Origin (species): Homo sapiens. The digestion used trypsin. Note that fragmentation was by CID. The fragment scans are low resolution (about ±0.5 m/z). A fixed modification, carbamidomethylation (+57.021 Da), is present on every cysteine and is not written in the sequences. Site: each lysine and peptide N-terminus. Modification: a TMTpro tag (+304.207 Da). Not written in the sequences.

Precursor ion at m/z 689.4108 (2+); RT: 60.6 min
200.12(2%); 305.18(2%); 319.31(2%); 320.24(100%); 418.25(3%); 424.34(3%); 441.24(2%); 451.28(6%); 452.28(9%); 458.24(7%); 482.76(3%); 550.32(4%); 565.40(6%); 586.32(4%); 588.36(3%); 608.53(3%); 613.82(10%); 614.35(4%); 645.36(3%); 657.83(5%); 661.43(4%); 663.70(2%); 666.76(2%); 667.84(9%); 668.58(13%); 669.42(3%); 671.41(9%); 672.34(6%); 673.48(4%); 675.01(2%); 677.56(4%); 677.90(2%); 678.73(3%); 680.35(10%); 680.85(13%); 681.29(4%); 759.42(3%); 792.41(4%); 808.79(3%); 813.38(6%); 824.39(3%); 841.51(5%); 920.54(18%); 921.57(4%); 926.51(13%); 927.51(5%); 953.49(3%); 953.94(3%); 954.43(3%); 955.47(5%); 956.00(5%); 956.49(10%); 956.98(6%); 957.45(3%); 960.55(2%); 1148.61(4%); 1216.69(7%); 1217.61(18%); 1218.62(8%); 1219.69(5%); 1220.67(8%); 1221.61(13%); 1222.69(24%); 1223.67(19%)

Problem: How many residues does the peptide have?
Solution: Its length is 9 residues.

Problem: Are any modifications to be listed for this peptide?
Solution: Nope.

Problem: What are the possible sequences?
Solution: FLQVQPVSR (95%)

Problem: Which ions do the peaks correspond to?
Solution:
mz,ion
920.54,b5
926.51,y8
680.35,parent-18^2+
452.28,b1
458.24,y4
565.40,b2
813.38,y7
927.51,y8 isotope
792.41,b4
586.32,y5
921.57,b5 isotope
424.34,a1
441.24,y4-17

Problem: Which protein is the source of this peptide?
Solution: G2/mitotic-specific cyclin-B2 (CCNB2, O95067), residues 197 to 205.

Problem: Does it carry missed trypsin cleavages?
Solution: It has none.

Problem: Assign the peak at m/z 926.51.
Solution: m/z 926.51 = y8; the last 8 residues (LQVQPVSR), charge 1+.

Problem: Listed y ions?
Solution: y4, y5, y7 and y8.